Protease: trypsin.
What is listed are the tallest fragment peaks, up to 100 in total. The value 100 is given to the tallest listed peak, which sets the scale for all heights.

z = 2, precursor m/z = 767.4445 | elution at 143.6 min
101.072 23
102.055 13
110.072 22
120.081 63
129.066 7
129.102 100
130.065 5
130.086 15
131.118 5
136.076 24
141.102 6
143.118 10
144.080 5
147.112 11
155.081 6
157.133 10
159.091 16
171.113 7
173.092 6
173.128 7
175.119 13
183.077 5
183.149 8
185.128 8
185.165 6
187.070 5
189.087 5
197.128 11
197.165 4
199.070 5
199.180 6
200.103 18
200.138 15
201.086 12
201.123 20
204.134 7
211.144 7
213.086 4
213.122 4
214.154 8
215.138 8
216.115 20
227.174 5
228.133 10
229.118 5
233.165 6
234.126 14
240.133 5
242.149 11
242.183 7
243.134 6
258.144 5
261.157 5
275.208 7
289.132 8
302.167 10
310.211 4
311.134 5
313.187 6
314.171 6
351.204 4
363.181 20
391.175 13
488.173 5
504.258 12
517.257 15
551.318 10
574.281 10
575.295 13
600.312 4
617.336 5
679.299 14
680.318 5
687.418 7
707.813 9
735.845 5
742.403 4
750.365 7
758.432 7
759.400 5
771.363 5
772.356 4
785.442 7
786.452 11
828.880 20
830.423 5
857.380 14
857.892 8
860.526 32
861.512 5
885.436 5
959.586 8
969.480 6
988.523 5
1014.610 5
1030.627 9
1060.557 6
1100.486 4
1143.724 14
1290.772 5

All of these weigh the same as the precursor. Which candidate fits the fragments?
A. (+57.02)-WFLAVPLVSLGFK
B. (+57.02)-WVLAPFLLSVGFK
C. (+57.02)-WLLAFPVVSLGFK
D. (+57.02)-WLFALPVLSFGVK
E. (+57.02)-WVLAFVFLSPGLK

A, which is (+57.02)-WFLAVPLVSLGFK. Matching b and y ions: 11 for A, 3 for B, 5 for C, 7 for D and 3 for E.

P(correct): 90%
Marked peaks: y1 at 147.112 | y3 at 351.204 | y5 at 551.318 | y8 at 860.526 | y9 at 959.586 | y10 at 1030.627 | y11 at 1143.724 | y12 at 1290.772 | b2 at 391.175 | b3 at 504.258 | b4 at 575.295 | y1-H2O at 129.102 | y1-NH3 at 130.086 | a1 at 216.115 | a2 at 363.181 | parent-H2O(2+) at 758.432 | internal-SLG-H2O at 240.133 | internal-SLG at 258.144 | internal-VPL at 310.211 | immonium F at 120.081 | immonium W at 159.091